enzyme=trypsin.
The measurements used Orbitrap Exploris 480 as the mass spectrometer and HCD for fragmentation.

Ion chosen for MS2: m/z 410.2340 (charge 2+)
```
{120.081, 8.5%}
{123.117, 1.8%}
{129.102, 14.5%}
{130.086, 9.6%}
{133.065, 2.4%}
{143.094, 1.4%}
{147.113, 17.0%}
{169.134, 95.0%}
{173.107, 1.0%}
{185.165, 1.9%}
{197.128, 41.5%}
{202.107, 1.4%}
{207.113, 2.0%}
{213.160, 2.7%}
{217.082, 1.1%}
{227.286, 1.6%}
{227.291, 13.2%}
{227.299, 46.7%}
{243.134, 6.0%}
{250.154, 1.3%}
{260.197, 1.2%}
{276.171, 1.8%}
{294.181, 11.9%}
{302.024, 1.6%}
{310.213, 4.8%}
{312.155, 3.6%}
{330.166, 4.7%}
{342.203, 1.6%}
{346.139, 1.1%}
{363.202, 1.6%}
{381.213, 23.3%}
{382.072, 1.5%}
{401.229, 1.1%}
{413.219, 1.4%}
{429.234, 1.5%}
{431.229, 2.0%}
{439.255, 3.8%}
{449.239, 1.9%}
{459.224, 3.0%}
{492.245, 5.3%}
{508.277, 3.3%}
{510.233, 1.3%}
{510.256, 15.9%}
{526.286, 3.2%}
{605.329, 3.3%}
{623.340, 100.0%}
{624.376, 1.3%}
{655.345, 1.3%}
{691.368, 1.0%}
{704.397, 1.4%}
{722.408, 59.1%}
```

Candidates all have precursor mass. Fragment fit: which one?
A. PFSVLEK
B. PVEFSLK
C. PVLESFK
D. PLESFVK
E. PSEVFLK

(C)
b and y ions matched: 3 for A, 5 for B, 10 for C, 2 for D and 3 for E.

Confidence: 99%
Labelled peaks: 120.08: imm F, 129.10: y1-H2O, 130.09: y1-NH3, 147.11: y1, 169.13: a2, 185.17: int. VL-CO, 197.13: b2, 213.16: int. VL, 217.08: int. ES, 243.13: int. LE, 276.17: y2-H2O, 294.18: y2, 310.21: b3, 312.16: int. LES-H2O, 330.17: int. LES, 342.20: int. VLE, 363.20: y3-H2O, 381.21: y3, 401.23: precursor-H2O 2+, 429.23: int. VLES, 439.26: b4, 492.25: y4-H2O, 508.28: b5-H2O, 510.26: y4, 526.29: b5, 605.33: y5-H2O, 623.34: y5, 655.35: b6-H2O, 704.40: y6-H2O, 722.41: y6